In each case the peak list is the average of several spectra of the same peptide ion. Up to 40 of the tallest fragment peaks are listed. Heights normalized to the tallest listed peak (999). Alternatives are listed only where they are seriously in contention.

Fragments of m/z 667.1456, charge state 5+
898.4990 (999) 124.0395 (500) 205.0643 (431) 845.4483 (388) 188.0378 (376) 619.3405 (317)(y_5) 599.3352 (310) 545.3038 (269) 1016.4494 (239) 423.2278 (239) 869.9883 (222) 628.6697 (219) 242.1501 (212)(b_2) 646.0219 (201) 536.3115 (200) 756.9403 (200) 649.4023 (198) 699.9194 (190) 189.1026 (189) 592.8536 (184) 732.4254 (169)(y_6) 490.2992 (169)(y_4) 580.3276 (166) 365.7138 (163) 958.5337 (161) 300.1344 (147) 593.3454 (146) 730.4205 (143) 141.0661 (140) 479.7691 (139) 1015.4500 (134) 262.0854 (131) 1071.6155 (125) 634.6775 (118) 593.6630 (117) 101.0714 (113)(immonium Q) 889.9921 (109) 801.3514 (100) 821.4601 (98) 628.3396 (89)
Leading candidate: LQQSSDSELDTLRQQHHVLQQQLELTTR, probability 0.60

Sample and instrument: The sample was obtained from Escherichia coli. For these spectra the fragmentation method was HCD.